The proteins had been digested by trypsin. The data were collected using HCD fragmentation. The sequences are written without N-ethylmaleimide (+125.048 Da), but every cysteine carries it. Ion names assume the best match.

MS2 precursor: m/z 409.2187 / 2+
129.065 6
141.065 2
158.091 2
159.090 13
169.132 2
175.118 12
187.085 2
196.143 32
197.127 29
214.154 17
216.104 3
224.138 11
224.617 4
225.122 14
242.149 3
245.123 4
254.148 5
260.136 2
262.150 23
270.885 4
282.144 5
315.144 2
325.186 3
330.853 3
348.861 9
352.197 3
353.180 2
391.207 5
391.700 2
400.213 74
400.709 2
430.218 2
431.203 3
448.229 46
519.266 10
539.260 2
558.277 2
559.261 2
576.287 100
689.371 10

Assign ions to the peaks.
129.065 (internal-GA), 158.091 (y1-NH3), 159.090 (immonium W), 175.118 (y1), 214.154 (a2), 224.138 (b2-H2O), 225.122 (b2-NH3), 242.149 (b2), 245.123 (y2-NH3), 260.136 (y4++), 262.150 (y2), 282.144 (b3-NH3), 315.144 (internal-GAW), 352.197 (b4-H2O), 353.180 (b4-NH3), 400.213 (parent-H2O++), 400.709 (parent-NH3++), 430.218 (y3-H2O), 431.203 (y3-NH3), 448.229 (y3), 519.266 (y4), 539.260 (b5-NH3), 558.277 (y5-H2O), 559.261 (y5-NH3), 576.287 (y5), 689.371 (y6)

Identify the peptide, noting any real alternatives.
QLGAWSR (99%)

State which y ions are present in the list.
y1, y2, y3, y4, y5 and y6.

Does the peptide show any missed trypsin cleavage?
There are none.

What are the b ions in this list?
b2.

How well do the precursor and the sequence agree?
Error in ppm: -1.7 (calculated m/z 409.2194).